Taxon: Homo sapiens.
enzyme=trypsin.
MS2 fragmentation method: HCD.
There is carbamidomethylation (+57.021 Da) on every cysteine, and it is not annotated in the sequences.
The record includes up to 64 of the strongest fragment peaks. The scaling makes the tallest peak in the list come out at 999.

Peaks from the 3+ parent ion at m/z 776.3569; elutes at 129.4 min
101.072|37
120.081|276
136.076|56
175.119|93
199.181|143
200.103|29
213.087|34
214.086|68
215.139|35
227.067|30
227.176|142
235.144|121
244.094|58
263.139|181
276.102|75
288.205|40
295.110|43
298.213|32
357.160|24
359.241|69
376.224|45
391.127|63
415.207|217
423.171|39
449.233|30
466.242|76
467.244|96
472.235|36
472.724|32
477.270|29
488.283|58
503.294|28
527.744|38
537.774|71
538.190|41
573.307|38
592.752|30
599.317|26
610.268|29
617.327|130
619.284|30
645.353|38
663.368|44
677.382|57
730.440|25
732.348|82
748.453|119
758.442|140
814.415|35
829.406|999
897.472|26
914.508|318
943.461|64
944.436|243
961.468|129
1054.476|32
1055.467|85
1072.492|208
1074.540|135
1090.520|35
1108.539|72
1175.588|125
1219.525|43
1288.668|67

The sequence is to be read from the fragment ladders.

The uncharged mass of the precursor at m/z 776.3569 (3+) is 2326.049 Da.

y series, C-terminal residue first, counted from water plus a proton (19.018):
y1 175.119: +156.101 = R
y2 288.205: +113.086 = L/I
y3 359.241: +71.036 = A
y4 488.283: +129.042 = E
y5 617.327: +129.044 = E
y6 732.348: +115.021 = D
y7 829.406: +97.058 = P
y8 944.436: +115.030 = D
y9 1072.492: +128.056 = Q
y10 1219.525: +147.033 = M(+15.99)
From the last y ion to the whole peptide (MH+): 1107.53 = a stretch that the mass alone does not identify

b-ion series, N-terminus onward, starting at 1.007 (a proton):
b2 227.176: +226.169 = maybe L/I + L/I
b3 298.213: +71.037 = A
b5 573.307: +275.094 = a gap, perhaps M(+15.99) + Q
b(n) 961.468: +388.161 = a stretch that the mass alone does not identify
b(n) 1108.539: +147.071 = F

Together the steps give [226.169]A[275.094][388.161]FM[+15.9949]QDPDEEALR, with each open stretch written as its mass. Mass does not tell L from I, so L stands for either.

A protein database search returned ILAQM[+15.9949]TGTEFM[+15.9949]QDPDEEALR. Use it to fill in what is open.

226.169 Da is IL, whose residues add up to 226.168.
275.094 Da is QM[+15.9949], whose residues add up to 275.094.
388.161 Da is TGTE, whose residues add up to 388.159.
Its calculated mass is 2326.046 Da, and the precursor gives 2326.049.

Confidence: 99%
Annotation: 829.41 [y7], 120.08 [imm. F], 944.44 [y8], 415.21 [y7^2], 1072.49 [y9], 199.18 [a2], 227.18 [b2], 617.33 [y5], 961.47 [b9], 175.12 [y1], 1055.47 [y9-17], 732.35 [y6], 276.10 [int. QM[+15.9949]], 1108.54 [b10], 359.24 [y3], 943.46 [b9-18], 391.13 [int. M[+15.9949]QD], 244.09 [int. QD], 488.28 [y4], 295.11 [int. FM[+15.9949]], 1219.53 [y10], 288.21 [y2], 423.17 [int. FM[+15.9949]Q], 573.31 [b5], 527.74 [y9-18^2], 101.07 [imm. Q], 814.42 [b8-18], 1090.52 [b10-18], 213.09 [int. DP], 1054.48 [y9-18], 472.72 [y8^2], 298.21 [b3], 200.10 [int. AQ], 610.27 [y10^2], 599.32 [y5-18], 897.47 [b9-64]